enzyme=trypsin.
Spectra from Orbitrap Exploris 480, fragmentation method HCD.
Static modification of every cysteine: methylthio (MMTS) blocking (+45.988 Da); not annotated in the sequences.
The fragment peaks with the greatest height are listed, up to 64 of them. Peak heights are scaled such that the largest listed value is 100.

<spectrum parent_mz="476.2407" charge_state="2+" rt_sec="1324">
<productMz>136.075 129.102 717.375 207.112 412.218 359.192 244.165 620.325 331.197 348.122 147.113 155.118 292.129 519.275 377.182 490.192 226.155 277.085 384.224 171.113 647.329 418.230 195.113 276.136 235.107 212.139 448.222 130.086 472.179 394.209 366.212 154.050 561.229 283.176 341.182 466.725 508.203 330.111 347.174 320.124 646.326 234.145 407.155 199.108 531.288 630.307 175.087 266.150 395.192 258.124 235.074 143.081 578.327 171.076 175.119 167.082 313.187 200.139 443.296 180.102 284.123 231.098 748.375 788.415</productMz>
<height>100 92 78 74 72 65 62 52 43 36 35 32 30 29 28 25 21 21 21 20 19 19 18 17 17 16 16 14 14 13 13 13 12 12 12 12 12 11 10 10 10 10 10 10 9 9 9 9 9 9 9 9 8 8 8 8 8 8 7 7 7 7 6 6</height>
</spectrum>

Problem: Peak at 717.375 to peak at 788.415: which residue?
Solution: Gap of 71.040 observed, consistent with residue mass 71.037 for alanine (A).

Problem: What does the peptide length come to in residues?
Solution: The peptide has 9 residues.

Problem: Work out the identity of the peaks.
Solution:
147.113	y1 +K
234.145	y2 +S
331.197	y3 +P
418.230	y4 +S
519.275	y5 +T
620.325	y6 +T
717.375	y7 +P
359.192	y7²⁺
788.415	y8 +A
235.107	b2 +YA
129.102	y1-H2O
130.086	y1-NH3
313.187	y3-H2O
207.112	a2
136.075	imm Y

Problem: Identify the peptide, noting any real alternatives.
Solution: YAPTTSPSK, probability 0.99

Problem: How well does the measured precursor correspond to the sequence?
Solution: The error is -4.3 ppm, given a calculated m/z of 476.2427.

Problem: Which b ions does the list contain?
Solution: b2.

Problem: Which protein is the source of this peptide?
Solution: Glutathione peroxidase (Mp_4g02140, A0AAF6B5F2), residues 251 to 259 (shared; other genes: 1).